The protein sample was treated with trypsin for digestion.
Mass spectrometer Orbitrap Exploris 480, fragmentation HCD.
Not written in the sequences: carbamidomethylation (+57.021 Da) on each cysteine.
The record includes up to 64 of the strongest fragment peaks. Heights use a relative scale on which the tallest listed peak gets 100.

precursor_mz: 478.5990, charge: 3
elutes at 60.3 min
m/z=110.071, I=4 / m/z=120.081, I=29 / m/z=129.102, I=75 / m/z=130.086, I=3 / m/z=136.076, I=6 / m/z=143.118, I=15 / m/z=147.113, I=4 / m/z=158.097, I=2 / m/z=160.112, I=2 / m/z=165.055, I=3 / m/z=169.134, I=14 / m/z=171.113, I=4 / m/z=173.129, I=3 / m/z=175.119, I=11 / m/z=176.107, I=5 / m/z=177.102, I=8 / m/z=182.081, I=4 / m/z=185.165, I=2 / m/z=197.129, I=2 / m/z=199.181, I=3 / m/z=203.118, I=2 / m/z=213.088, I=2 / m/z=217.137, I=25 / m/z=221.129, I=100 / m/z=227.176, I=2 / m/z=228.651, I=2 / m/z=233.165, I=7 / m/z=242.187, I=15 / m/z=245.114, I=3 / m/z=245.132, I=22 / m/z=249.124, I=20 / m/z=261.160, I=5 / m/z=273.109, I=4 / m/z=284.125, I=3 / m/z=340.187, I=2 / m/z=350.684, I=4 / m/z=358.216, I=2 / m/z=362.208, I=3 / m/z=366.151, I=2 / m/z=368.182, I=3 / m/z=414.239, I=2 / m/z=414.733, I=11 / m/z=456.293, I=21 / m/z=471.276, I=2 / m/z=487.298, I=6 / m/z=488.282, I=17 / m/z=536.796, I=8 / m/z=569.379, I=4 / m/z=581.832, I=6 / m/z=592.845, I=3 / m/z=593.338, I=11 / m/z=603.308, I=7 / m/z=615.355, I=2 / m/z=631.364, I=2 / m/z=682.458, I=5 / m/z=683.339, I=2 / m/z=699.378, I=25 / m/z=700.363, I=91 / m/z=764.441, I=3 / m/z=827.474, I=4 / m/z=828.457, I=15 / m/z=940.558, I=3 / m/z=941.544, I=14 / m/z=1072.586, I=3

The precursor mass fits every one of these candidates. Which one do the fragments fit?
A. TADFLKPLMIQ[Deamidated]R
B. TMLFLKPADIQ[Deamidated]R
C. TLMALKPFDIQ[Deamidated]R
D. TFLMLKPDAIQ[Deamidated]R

D = TFLMLKPDAIQ[Deamidated]R. Tally of matched b and y ions: 2 for A, 8 for B, 1 for C and 14 for D.

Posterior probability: 95%
Peak assignments: 175.119 y1, 488.282 y4, 603.308 y5, 700.363 y6, 350.684 y6++, 828.457 y7, 414.733 y7++, 941.544 y8, 471.276 y8++, 1072.586 y9, 536.796 y9++, 593.338 y10++, 249.124 b2, 362.208 b3, 683.339 y6-NH3, 221.129 a2, 213.088 PD internal, 217.137 LM-CO internal, 233.165 FL-CO internal, 242.187 LK internal, 245.132 LM internal, 261.160 FL internal, 284.125 PDA internal, 358.216 LML internal, 120.081 imm(F)